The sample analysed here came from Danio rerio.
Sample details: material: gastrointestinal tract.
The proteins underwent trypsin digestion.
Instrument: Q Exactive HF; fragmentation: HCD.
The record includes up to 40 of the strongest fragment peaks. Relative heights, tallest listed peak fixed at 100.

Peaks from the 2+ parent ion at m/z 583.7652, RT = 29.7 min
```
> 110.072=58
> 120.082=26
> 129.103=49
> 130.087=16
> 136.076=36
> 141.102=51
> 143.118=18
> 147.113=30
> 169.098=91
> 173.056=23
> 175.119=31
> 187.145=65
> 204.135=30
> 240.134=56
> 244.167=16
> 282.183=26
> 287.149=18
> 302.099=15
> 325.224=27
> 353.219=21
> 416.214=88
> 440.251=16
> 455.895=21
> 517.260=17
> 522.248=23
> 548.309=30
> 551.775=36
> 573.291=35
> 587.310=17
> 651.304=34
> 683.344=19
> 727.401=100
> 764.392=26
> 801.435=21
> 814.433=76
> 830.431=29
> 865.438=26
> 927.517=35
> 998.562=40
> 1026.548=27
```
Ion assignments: 129.103 is y1-H2O, 130.087 is y1-NH3, 147.113 is y1, 173.056 is b2, 302.099 is b3, 587.310 is y5-CH4SO, 651.304 is y5, 764.392 is y6, 801.435 is y7-CH4SO, 865.438 is y7
Sequences that fit:
- DGETLEDLM[+15.9949]K, 0.90
Mods: oxidation on M9
Chemical formula: C47H79N11O21S
Calculated mass: 1165.5173 Da
Precursor mass error: -1.2 ppm
Matched intensity: 18%
Cleavages seen: 5 of 9
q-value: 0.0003
From protein: Plastin-3 (pls3, Q6DG81)
Position in protein: 253-262
Taxon: Danio rerio